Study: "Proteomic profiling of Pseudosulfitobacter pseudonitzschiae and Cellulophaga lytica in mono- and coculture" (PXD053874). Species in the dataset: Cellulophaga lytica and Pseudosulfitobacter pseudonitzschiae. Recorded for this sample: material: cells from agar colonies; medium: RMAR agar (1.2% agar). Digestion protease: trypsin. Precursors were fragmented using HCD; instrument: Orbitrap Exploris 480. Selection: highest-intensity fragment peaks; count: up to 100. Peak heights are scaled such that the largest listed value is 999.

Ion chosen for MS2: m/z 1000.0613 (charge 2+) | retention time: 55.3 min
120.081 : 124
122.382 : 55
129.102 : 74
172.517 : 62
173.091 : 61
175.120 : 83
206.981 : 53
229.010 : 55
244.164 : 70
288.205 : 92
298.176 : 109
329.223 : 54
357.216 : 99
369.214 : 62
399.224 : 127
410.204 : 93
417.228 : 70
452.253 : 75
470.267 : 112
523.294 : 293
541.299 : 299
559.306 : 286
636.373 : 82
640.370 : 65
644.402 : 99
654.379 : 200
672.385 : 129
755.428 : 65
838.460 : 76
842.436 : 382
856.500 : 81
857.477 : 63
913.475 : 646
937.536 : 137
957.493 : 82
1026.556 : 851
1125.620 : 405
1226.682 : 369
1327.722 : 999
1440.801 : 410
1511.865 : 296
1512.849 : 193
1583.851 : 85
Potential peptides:
#1 TTLTAAITTVLAN[-17.0265]AGLSELR 0.65
Neutral mass: 1998.108 Da
Peak annotations: 173.09 (int(TA)); 175.12 (y1+); 288.21 (y2+); 298.18 (b3-H2O+); 357.22 (int(LTAA)); 399.22 (b4-H2O+); 417.23 (b4+); 470.27 (b5-H2O+); 541.30 (b6-H2O+); 559.31 (b6+); 644.40 (a7+); 654.38 (b7-H2O+); 672.39 (b7+); 755.43 (b8-H2O+); 842.44 (y8+); 913.48 (y9+); 1026.56 (y10+); 1125.62 (y11+); 1226.68 (y12+); 1327.72 (y13+); 1440.80 (y14+); 1511.87 (y15+)